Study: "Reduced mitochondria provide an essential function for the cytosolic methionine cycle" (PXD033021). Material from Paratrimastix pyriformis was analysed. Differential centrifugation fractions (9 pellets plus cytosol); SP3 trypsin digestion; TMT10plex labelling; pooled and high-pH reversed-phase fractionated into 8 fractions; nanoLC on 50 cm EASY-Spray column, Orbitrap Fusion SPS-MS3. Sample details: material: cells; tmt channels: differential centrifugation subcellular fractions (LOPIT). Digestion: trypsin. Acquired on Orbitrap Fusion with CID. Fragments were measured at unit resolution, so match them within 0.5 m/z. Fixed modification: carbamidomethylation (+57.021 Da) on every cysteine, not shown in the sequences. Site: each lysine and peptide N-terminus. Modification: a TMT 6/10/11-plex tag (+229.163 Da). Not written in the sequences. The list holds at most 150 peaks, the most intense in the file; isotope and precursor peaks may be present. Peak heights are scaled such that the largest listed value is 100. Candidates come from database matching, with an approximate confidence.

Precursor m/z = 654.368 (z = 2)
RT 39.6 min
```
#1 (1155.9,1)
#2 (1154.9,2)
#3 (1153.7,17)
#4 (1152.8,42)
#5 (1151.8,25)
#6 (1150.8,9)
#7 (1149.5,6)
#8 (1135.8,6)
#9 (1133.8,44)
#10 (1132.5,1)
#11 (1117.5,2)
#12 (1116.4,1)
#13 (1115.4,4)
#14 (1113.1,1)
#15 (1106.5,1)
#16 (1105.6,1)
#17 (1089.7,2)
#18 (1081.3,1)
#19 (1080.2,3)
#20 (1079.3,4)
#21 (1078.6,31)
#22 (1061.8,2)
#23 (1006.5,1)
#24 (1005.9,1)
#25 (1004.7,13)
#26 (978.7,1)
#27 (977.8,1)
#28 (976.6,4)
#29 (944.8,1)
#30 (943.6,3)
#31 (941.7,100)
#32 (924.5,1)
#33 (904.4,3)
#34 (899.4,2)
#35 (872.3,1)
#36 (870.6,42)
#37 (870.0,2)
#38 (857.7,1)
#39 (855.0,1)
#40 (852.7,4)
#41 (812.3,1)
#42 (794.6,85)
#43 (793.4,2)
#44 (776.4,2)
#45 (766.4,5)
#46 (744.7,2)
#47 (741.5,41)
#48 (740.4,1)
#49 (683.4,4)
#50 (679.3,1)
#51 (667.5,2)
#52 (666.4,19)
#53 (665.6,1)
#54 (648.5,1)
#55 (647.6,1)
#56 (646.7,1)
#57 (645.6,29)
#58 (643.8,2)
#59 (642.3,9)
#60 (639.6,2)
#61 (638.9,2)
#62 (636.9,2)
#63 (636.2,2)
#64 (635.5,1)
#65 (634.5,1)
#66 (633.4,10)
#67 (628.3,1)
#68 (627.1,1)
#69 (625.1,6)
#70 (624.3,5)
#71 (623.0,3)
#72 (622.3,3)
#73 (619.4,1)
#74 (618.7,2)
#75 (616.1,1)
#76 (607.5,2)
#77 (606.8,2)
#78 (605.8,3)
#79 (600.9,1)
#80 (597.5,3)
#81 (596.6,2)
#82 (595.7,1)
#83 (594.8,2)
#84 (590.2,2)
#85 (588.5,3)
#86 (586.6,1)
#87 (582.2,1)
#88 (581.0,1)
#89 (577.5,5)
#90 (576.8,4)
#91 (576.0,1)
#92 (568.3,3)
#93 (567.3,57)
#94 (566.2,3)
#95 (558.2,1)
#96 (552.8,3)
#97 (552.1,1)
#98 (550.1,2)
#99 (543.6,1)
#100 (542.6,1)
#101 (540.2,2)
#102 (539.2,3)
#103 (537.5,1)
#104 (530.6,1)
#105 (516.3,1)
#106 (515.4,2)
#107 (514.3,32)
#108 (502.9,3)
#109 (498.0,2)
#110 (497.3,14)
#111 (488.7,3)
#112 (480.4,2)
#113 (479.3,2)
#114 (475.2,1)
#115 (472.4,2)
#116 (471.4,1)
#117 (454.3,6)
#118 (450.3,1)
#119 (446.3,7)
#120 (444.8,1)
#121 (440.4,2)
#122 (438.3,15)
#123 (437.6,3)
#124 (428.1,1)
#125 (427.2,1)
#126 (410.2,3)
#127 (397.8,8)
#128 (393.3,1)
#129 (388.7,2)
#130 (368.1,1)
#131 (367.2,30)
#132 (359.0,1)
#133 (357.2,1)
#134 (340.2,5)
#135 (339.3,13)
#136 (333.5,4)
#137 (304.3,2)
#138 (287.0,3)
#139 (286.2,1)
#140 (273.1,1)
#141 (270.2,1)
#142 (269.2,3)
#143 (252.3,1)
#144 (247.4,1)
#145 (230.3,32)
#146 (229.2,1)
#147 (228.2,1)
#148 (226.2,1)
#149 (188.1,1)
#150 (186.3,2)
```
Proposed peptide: HAEVQPIER 99%
Elemental formula: C54[13C]4H95N16[15N]O17 | Theoretical neutral mass: 1306.7196 Da | Matched intensity: 57% | Bond coverage: 7 of 8 | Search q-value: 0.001 | From protein: peptidylprolyl isomerase (PAPYR_3419, A0ABQ8UMI2) | Location: 6-14 | Neutral mass: 1306.721 Da | Order not shown by the fragments: P6-I7
Interpreted peaks: 304.3 y2 | 514.3 y4 | 642.3 y5 | 741.5 y6 | 870.6 y7 | 941.7 y8 | 367.2 b1 | 438.3 b2 | 567.3 b3 | 666.4 b4 | 794.6 b5 | 1004.7 b7 | 1133.8 b8 | 497.3 y4-NH3 | 339.3 a1 | 410.2 a2 | 539.2 a3 | 645.6 precursor-H2O 2+ | 368.1 b1 13C | 515.4 y4 13C | 568.3 b3 13C | 667.5 b4 13C | 1005.9 b7 13C